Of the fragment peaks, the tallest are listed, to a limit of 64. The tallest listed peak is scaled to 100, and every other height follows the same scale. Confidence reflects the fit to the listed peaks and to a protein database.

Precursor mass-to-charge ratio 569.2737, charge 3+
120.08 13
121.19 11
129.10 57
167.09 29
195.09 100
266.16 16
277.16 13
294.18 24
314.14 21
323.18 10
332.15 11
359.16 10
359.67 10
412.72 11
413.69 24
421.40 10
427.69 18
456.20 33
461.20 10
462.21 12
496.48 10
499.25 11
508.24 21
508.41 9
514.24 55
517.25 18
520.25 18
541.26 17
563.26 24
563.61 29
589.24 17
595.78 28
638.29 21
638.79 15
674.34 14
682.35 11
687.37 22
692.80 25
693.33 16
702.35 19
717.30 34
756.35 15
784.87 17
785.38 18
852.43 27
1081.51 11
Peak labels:
294.18 → y2 +KF
682.35 → y6
852.43 → y8 +GL
756.35 → y13(2+)
784.87 → y14(2+) +G
195.09 → b2 +HG
332.15 → b3 +H
589.24 → b5 +EQ
717.30 → b6 +Q
359.16 → b6(2+)
427.69 → b7(2+) +H
456.20 → b8(2+) +G
1081.51 → b10 +LG
541.26 → b10(2+)
638.29 → b12(2+) +HG
314.14 → b3-18
167.09 → a2
563.26 → prec-18(3+)
266.16 → int HK
120.08 → imm. F
785.38 → y14(2+) iso1
ID: HGHEQQHGLGHGHKF, 99%
Chemical formula: C74H104N28O20; Monoisotopic mass: 1704.7982 Da; Precursor mass error: +0.6 ppm; Share of listed intensity explained: 51%; Cleavages seen: 11 of 14; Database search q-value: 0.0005; Precursor neutral mass: 1704.799 Da; Residues whose order the peaks leave open: E4-Q5, H11-G12, K14-F15

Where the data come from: Biological source: Homo sapiens. The sample: material: blood serum; clinical group: healthy; extract: endogenous peptides (below 10 kDa ultrafiltrate, C18 desalted). Prep note: protease digestion skipped. Acquired on Q Exactive HF.